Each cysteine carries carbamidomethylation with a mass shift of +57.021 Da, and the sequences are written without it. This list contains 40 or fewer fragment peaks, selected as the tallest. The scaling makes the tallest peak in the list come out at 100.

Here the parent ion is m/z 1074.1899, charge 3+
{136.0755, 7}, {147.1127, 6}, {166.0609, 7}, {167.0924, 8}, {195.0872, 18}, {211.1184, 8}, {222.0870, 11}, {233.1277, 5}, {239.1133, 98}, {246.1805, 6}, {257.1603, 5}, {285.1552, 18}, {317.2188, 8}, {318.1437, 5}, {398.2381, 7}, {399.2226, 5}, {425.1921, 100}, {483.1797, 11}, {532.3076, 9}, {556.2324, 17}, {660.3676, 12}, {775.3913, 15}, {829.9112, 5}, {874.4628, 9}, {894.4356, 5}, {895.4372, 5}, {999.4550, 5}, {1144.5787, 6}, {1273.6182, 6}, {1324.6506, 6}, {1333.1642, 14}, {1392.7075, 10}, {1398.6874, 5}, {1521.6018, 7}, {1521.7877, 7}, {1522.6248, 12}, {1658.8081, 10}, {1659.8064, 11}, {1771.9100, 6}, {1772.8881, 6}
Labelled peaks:
mz,ion
136.0755,imm(Y)
147.1127,y1
211.1184,a2
239.1133,b2
246.1805,y2
317.2188,y3
318.1437,b5-H2O++
425.1921,b3
532.3076,y5
556.2324,b4
660.3676,y6
775.3913,y7
829.9112,y15++
874.4628,y8
1324.6506,y24-NH3++
1333.1642,y24++
1392.7075,y13
1398.6874,y25++
1658.8081,y15
1659.8064,y15 M+1
Proposed peptides:
1. THWMPYGSLYNVLHEGTNFVVDQSQAVK [good, 90%]
Modified residues: none
Calculated mass: 3219.5448 Da
Precursor error: +1.0 ppm
Bond coverage: 12 of 27
Protein: Scaffold protein ILK (ILK, Q13418)
Location: 269-296
Residues the ladder does not order: T1-H2, P5-L13, H14-E15, G16-V20, S24-Q25

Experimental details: The specimen is from Homo sapiens. Recorded for this sample: clinical group: histologically normal; time: adult; material: monocytes; extract: basic reversed-phase peptide fractionation; method: basic reversed-phase fractionation, LTQ Orbitrap Elite; fraction: 06. The fragmentation method was HCD.